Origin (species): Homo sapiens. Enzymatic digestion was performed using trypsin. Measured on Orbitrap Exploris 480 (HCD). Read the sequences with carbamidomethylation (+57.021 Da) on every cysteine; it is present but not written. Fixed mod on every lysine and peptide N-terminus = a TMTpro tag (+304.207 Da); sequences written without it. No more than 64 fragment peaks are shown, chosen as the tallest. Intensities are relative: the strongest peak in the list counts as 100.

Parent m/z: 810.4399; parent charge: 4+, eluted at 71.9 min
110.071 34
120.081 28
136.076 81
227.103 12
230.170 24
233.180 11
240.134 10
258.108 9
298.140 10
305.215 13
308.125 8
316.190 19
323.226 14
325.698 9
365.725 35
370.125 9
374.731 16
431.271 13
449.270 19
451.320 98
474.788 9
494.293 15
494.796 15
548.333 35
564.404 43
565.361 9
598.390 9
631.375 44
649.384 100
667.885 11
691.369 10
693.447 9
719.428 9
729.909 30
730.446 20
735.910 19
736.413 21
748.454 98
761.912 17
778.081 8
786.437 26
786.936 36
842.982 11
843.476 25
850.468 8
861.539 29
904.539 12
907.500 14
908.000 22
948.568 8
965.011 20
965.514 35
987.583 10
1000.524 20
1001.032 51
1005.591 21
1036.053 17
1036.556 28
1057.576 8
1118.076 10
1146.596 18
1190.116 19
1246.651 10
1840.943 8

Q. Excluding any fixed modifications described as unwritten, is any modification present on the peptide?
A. No modification to report.

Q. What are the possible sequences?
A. GSVTVLSGYAADEITHCIRPQDIK (confident)

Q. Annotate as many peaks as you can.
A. {"451.320": "y1", "564.404": "y2", "904.539": "y5", "735.910": "y9(2+)", "786.437": "y10(2+)", "842.982": "y11(2+)", "907.500": "y12(2+)", "965.011": "y13(2+)", "1000.524": "y14(2+)", "1036.053": "y15(2+)", "449.270": "b2", "548.333": "b3", "649.384": "b4", "748.454": "b5", "861.539": "b6", "948.568": "b7", "1005.591": "b8", "631.375": "b4-18", "730.446": "b5-18", "987.583": "b8-18", "258.108": "int. AAD", "308.125": "int. SGY", "110.071": "imm(H)", "136.076": "imm(Y)", "305.215": "whole tag", "736.413": "y9(2+)+i", "786.936": "y10(2+)+i", "908.000": "y12(2+)+i", "965.514": "y13(2+)+i", "1036.556": "y15(2+)+i"}

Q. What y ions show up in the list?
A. y1, y2, y5, y9, y10, y11, y12, y13, y14 and y15.

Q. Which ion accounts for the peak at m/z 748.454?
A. What appears at m/z 748.454 is b5, namely the first 5 residues (GSVTV), charge 1+.

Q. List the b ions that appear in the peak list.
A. b2, b3, b4, b5, b6, b7 and b8.